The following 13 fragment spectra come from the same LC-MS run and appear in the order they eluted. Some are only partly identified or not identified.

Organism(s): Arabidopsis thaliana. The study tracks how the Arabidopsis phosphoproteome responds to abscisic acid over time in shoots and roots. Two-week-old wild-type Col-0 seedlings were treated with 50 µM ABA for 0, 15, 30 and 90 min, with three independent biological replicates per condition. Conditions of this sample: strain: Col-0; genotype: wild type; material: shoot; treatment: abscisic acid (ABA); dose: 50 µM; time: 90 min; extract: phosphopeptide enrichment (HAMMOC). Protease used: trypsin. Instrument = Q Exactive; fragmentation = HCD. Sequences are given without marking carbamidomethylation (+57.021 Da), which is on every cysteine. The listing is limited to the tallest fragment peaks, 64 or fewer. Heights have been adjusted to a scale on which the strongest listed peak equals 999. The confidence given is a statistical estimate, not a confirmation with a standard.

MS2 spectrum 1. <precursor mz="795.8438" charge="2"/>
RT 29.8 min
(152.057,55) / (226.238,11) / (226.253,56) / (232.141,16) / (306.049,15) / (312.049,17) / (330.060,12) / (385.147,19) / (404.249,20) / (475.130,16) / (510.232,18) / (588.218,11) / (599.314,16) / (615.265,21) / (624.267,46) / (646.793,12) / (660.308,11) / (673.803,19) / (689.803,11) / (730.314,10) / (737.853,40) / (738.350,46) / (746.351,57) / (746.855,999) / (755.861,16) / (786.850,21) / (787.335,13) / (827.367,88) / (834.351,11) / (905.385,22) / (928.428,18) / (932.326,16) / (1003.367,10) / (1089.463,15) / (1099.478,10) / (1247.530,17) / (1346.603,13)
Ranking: unassigned

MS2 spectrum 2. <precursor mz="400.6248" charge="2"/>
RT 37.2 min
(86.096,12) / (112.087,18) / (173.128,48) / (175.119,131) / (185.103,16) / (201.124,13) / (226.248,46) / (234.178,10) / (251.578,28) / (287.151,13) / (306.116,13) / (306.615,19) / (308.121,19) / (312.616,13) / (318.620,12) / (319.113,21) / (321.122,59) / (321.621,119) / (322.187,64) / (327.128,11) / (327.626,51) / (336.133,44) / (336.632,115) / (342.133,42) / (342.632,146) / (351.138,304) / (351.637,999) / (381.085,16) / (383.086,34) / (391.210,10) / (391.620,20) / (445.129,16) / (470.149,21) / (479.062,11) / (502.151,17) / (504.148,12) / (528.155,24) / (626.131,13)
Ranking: unidentified

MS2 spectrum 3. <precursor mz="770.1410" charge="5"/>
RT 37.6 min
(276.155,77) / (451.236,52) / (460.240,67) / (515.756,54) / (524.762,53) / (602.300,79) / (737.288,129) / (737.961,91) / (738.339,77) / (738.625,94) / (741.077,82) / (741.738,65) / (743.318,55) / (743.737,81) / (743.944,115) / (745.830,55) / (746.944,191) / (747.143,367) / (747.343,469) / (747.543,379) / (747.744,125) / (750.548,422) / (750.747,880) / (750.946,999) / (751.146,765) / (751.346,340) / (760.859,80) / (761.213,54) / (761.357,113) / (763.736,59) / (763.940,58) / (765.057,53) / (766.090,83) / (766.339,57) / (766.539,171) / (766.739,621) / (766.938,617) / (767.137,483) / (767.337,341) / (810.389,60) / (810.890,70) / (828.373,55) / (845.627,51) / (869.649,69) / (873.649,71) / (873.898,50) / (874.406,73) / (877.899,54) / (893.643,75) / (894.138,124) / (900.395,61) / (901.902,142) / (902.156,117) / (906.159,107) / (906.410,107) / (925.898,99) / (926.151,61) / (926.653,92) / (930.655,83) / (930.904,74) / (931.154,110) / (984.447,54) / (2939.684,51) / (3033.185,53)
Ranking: no peptide assigned

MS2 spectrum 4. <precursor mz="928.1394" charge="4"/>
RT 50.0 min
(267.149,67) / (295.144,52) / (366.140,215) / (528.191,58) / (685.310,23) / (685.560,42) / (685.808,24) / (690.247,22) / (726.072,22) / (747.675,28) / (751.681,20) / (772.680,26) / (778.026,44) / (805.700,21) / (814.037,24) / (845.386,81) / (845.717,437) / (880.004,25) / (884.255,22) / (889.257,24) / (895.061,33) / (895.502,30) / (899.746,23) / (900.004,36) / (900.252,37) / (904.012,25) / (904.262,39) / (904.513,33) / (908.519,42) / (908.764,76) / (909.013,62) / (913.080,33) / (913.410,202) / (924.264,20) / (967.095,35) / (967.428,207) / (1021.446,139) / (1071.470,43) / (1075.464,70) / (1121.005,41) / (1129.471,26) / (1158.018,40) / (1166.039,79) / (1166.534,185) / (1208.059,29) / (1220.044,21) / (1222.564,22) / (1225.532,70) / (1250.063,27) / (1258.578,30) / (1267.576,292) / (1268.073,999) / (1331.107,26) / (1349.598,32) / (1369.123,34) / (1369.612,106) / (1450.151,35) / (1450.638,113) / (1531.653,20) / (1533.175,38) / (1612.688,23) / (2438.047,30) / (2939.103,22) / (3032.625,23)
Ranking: none found

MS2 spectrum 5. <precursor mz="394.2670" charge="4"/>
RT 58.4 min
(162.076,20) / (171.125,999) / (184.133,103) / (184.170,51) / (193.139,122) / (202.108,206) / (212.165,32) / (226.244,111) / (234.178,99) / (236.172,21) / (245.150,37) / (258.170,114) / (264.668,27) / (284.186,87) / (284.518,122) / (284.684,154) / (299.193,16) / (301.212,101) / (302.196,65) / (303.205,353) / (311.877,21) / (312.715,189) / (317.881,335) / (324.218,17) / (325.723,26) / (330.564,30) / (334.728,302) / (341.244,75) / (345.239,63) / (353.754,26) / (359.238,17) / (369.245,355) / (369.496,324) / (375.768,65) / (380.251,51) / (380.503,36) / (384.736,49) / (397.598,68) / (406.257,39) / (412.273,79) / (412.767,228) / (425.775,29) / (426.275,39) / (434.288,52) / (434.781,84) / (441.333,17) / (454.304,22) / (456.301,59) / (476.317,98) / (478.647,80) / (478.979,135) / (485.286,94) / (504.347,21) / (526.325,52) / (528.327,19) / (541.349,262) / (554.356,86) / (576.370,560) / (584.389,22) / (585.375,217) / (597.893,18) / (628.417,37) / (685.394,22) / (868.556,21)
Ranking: unidentified

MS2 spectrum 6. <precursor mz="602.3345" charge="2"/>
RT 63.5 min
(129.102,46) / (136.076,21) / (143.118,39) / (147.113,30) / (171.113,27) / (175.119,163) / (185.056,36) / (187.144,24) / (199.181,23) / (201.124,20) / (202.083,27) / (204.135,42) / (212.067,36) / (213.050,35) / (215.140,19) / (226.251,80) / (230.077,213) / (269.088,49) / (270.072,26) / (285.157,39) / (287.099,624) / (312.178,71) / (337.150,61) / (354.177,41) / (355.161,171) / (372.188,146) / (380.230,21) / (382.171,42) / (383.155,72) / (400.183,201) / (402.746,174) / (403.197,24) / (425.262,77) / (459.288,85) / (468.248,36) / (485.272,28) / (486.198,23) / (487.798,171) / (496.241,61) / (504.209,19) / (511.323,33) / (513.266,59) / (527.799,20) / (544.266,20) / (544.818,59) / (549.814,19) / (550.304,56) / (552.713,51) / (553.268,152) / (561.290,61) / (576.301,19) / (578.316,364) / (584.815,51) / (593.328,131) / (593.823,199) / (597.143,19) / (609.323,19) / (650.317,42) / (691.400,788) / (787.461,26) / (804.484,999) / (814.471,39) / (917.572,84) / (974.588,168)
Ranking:
- ATQALFFLHR (prob. 55%)
Matched peaks: 175.12 [y1]; 312.18 [y2]; 354.18 [b4-H2O]; 355.16 [b4-NH3]; 372.19 [b4]; 425.26 [y3]; 468.25 [b5-NH3]; 485.27 [b5]; 593.33 [parent-H2O^2+]; 593.82 [parent-NH3^2+]

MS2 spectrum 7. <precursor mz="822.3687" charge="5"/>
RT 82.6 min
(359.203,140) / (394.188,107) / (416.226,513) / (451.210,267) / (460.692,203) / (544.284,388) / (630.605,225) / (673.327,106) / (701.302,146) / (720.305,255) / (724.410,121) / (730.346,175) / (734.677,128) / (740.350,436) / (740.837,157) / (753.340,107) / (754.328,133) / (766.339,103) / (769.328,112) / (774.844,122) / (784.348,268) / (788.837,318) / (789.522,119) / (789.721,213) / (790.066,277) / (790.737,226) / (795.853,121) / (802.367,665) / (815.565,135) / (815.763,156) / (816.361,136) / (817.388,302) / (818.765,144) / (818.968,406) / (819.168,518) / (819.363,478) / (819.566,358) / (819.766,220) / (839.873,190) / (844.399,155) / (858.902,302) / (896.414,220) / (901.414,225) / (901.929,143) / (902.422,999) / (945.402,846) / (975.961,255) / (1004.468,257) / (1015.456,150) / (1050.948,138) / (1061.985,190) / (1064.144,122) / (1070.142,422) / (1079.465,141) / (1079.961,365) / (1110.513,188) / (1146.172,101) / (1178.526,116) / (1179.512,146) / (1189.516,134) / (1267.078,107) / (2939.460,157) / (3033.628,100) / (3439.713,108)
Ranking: no confident match

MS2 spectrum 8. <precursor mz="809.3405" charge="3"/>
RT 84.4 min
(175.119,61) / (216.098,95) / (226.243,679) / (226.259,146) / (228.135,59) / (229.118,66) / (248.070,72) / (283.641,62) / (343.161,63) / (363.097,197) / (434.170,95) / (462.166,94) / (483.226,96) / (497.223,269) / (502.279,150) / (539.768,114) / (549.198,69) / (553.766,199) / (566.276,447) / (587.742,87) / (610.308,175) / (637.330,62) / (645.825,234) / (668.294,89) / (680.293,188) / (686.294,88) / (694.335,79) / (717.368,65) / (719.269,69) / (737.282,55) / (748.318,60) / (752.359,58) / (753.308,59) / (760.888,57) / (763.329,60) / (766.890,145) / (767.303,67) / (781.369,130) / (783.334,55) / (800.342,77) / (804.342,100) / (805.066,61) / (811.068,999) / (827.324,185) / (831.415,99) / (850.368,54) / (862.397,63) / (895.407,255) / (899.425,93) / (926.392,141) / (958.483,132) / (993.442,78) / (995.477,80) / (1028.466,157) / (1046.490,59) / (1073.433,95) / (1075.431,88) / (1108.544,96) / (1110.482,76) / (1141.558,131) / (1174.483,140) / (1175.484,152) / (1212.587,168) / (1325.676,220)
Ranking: unknown

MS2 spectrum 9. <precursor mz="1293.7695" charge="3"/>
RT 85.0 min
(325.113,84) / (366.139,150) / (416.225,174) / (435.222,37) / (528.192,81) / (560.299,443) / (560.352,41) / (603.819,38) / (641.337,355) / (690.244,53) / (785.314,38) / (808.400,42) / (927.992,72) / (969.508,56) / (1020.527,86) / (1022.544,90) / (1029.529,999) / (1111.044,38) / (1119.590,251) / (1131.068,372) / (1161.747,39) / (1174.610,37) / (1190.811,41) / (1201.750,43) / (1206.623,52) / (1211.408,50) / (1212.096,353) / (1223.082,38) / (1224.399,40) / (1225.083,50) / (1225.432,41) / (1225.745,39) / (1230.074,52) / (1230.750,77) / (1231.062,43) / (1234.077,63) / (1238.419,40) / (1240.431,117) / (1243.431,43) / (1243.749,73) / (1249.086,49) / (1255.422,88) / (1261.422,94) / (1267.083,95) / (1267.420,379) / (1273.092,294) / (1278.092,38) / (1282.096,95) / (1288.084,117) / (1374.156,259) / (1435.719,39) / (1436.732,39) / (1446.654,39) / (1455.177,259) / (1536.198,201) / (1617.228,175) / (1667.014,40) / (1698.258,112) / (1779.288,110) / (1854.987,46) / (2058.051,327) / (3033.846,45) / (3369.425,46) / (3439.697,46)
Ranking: no reliable match

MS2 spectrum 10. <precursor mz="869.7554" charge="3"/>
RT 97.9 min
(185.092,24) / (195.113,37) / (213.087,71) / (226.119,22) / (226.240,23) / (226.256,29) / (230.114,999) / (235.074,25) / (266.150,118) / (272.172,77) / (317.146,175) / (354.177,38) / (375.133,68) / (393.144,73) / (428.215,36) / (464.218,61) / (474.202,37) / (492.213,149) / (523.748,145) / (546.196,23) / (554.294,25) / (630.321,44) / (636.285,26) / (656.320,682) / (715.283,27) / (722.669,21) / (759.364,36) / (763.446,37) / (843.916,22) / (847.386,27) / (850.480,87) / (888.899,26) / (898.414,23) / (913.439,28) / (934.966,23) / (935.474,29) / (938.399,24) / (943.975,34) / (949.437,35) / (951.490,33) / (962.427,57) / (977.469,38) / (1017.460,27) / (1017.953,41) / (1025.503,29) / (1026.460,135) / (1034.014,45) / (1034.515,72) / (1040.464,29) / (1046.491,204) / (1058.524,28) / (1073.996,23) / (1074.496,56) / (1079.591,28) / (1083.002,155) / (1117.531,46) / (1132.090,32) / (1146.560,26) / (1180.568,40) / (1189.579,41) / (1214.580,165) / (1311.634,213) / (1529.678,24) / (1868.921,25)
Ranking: no peptide assigned

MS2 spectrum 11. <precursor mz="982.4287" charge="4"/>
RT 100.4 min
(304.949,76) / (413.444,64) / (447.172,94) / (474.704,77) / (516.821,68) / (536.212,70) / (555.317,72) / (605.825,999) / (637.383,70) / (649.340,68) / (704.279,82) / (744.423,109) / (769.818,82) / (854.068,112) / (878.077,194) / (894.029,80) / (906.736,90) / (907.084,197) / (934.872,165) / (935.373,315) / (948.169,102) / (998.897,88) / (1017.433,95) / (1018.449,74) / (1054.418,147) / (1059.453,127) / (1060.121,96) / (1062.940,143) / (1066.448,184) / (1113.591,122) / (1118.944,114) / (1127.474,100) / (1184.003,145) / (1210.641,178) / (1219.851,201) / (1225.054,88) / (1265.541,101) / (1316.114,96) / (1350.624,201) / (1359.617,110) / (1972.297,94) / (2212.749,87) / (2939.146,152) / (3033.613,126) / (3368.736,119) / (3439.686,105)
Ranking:
- GTIPSVVGS[Phospho]PPYYYLQQQGM[Oxidation]M[Oxidation]QHWPQEQHPDES (prob. 40%)
- GTIPSVVGSPPYY[Phospho]YLQQQGM[Oxidation]M[Oxidation]QHWPQEQHPDES (prob. 5%)
- GTIPSVVGSPPY[Phospho]YYLQQQGM[Oxidation]M[Oxidation]QHWPQEQHPDES (prob. 5%)
- GTIPSVVGSPPYYY[Phospho]LQQQGM[Oxidation]M[Oxidation]QHWPQEQHPDES (prob. 5%)
These differ only in where the modification sits.
Matched peaks, assuming the first: 447.17 [y4]; 555.32 [b6]; 934.87 [y15^2+]; 935.37 [y15^2+ M+1]; 998.90 [y16^2+]; 1054.42 [y17-NH3^2+]; 1062.94 [y17^2+]; 1066.45 [y9]

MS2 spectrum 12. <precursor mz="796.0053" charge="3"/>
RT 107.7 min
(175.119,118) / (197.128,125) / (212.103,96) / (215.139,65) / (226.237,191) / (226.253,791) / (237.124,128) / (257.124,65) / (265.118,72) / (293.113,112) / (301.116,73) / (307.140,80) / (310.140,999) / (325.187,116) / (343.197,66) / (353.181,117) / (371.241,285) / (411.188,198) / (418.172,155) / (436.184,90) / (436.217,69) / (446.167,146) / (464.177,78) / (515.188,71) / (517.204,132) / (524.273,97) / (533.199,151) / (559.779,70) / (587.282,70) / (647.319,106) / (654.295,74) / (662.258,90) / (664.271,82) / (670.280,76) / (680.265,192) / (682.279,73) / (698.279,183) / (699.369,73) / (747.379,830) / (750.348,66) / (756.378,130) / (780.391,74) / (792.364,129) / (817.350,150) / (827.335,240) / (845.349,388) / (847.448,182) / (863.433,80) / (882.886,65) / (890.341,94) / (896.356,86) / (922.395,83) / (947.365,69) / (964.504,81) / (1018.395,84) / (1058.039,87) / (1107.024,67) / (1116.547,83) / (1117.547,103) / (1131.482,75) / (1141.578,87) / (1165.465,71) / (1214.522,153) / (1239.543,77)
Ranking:
- EGGGYSFFPS[Phospho]PSANGAQGALTYQ (prob. 65%)
- EGGGYSFFPSPS[Phospho]ANGAQGALTYQ (prob. 20%)
These differ only in where the modification sits.
Matched peaks, assuming the first: 257.12 [GAQ internal]; 293.11 [y2-NH3]; 301.12 [b4]; 310.14 [y2]; 343.20 [GALT internal]; 411.19 [y3]; 436.18 [a5]; 446.17 [b5-H2O]; 464.18 [b5]; 524.27 [y4]; 533.20 [b6-H2O]; 670.28 [a7]; 680.27 [b7-H2O]; 698.28 [b7]; 780.39 [y7]; 817.35 [a8]; 827.34 [b8-H2O]; 845.35 [b8]

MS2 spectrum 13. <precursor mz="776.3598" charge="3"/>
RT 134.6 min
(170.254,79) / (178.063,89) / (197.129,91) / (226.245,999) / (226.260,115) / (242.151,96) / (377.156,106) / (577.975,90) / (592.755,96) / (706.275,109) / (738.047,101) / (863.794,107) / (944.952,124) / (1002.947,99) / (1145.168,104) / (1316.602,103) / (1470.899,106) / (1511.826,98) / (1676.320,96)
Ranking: none found